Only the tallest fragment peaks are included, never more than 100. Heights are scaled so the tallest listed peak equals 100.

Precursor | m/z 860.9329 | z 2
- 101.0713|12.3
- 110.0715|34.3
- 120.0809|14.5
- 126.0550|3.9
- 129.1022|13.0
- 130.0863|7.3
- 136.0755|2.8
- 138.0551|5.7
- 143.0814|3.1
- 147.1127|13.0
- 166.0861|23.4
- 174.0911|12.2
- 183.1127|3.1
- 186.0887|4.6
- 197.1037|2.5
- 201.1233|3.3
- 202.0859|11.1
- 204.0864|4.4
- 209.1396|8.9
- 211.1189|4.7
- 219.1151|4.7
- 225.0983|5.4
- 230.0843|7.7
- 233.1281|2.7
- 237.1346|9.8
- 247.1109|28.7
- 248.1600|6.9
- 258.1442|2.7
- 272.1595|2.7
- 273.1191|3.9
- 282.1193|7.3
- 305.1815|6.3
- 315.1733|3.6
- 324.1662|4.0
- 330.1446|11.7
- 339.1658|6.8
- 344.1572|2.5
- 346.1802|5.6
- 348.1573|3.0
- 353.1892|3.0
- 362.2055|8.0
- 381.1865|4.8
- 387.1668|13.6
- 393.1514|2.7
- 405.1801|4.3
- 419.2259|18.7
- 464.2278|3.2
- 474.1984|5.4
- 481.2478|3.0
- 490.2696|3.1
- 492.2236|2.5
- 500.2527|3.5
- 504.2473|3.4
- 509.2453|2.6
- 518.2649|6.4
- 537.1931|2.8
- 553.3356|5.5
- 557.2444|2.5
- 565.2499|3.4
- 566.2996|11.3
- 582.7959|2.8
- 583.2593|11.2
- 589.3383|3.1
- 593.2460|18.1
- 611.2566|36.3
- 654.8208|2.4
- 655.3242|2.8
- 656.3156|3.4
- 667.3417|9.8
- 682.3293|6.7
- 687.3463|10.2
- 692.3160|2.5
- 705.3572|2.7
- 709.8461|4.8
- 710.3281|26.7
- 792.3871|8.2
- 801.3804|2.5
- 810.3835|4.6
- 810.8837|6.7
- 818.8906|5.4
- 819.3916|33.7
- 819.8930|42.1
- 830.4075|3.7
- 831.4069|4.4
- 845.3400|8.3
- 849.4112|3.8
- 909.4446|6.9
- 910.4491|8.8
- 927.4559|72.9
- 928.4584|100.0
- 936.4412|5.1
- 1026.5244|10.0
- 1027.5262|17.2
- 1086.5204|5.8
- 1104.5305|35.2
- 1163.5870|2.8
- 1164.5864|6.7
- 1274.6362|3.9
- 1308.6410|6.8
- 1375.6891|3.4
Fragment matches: 101.0713 Imm-Q; 129.1022 y1-H2O; 130.0863 y1-NH3; 147.1127 y1; 183.1127 b2-CH4SO; 219.1151 a2; 247.1109 b2; 346.1802 b3; 504.2473 b5; 553.3356 b6-CH4SO; 687.3463 y5-H2O; 705.3572 y5; 792.3871 y6; 831.4069 y7-H2O; 849.4112 y7; 936.4412 y8; 1086.5204 y10-H2O; 1104.5305 y10; 1274.6362 y12; 1375.6891 y13
Match: VM[Oxidation]VTGLPASGSW[Oxidation]QDLK
Certainty: 0.35
Observed mass: 1719.851 Da

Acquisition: Origin (species): Drosophila melanogaster. Proteolytic enzyme: trypsin. Instrument = Q Exactive; fragmentation = HCD.